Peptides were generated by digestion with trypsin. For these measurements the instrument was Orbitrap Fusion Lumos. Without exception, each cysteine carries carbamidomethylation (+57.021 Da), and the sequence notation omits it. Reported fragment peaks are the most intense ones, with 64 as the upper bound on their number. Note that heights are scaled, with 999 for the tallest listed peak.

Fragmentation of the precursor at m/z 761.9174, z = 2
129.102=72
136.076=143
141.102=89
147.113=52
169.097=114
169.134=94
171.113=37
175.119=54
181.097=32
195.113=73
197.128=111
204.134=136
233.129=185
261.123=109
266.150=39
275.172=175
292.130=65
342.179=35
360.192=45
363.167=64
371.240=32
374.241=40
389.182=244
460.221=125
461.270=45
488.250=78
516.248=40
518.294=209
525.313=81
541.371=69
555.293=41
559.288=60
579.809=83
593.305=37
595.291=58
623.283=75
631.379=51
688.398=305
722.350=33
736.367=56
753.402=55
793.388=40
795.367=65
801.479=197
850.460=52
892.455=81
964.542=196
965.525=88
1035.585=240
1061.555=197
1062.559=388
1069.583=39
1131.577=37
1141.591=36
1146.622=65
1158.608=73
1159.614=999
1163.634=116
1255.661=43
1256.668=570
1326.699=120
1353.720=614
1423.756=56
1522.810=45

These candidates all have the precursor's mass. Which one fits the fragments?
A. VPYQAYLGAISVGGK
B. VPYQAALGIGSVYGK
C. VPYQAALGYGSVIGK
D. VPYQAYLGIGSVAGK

Candidate D, VPYQAYLGIGSVAGK.

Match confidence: high
Ion assignments: 147.113 [y1], 204.134 [y2], 275.172 [y3], 374.241 [y4], 461.270 [y5], 518.294 [y6], 631.379 [y7], 688.398 [y8], 801.479 [y9], 964.542 [y10], 1035.585 [y11], 1163.634 [y12], 1326.699 [y13], 1423.756 [y14], 197.128 [b2], 360.192 [b3], 488.250 [b4], 559.288 [b5], 722.350 [b6], 892.455 [b8], 1062.559 [b10], 129.102 [y1-H2O], 1146.622 [y12-NH3], 342.179 [b3-H2O], 1131.577 [b11-H2O], 169.134 [a2], 753.402 [parent-NH3++], 171.113 [int LG], 233.129 [int PY-CO], 261.123 [int PY], 292.130 [int YQ], 363.167 [int YQA], 389.182 [int PYQ], 460.221 [int PYQA], 623.283 [int PYQAY], 736.367 [int PYQAYL], 136.076 [Imm-Y]